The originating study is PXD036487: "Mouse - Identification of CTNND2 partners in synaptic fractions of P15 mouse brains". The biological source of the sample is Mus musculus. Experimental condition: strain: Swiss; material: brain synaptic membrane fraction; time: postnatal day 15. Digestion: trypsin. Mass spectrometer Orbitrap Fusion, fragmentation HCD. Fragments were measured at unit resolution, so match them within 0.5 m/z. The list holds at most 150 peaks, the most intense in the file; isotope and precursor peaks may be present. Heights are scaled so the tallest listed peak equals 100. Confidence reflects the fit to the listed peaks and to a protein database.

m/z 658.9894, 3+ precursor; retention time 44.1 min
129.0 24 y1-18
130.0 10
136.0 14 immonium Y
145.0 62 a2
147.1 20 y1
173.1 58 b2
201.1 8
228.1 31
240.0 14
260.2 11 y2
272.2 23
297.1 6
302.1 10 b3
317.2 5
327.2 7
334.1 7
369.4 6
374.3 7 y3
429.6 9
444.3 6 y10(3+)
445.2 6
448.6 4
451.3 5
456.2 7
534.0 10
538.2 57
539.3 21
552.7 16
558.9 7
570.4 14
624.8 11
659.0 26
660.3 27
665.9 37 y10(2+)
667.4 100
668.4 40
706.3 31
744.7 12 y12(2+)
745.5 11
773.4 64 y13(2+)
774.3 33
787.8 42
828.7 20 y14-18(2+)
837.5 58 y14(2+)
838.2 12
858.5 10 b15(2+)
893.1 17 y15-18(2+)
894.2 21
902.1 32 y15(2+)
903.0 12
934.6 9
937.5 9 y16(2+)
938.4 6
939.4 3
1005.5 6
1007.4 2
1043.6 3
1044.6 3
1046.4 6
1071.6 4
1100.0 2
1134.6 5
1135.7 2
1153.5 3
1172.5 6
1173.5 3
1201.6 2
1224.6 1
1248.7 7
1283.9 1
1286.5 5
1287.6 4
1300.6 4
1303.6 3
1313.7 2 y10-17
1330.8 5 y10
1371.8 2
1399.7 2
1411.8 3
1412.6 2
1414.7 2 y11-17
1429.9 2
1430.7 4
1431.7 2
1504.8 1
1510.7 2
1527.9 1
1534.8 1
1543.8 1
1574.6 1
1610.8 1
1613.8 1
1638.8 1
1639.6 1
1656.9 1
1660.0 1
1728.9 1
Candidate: TAEQGGTPTRYYFENLK
P(correct): 99%
Formula: C88H131N23O29; Calculated mass: 1973.9483 Da; Explained intensity: 39%; Bonds covered: 9 of 16; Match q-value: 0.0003; Protein: Vacuolar protein sorting 13D (Vps13d, B1ART2); Protein positions: 3975-3991; Species: Mus musculus; Order taken from the database: G6-T7, P8-E14